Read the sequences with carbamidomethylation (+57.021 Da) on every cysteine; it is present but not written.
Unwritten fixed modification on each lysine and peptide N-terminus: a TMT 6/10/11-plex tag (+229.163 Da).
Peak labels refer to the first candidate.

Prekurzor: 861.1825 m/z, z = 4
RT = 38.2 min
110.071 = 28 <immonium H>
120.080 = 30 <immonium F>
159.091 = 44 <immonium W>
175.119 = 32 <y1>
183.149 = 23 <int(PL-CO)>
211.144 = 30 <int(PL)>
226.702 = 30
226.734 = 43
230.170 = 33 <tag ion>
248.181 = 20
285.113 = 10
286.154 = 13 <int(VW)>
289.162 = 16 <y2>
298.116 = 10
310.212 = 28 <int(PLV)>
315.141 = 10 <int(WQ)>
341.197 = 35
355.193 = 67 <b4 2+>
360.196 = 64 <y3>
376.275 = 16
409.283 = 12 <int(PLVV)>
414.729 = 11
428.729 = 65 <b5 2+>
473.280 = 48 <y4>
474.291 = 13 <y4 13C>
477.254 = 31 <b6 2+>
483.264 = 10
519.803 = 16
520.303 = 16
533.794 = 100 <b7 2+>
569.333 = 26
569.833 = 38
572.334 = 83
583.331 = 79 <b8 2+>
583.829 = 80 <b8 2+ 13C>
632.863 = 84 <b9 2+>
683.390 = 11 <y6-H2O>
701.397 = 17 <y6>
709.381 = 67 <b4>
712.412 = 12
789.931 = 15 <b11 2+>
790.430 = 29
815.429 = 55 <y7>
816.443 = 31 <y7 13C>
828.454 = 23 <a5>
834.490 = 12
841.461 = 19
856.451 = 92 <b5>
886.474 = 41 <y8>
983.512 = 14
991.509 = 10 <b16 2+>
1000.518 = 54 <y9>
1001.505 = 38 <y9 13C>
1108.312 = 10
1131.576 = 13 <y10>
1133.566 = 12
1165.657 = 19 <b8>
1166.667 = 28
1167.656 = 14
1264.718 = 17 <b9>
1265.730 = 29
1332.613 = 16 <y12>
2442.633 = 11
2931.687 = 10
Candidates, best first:
1. LNDHFPLVVWQTGSGTQSNMNANEVIANR (very strong)
Molecular formula: C146[13C]4H234N43[15N]O47S
Explained intensity: 72%
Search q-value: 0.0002
Measured neutral mass: 3440.701 Da

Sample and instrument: This sample is of Arabidopsis thaliana origin. Conditions of this sample: material: whole seedlings. The proteins underwent trypsin digestion. Mass spectrometer Q Exactive, fragmentation HCD.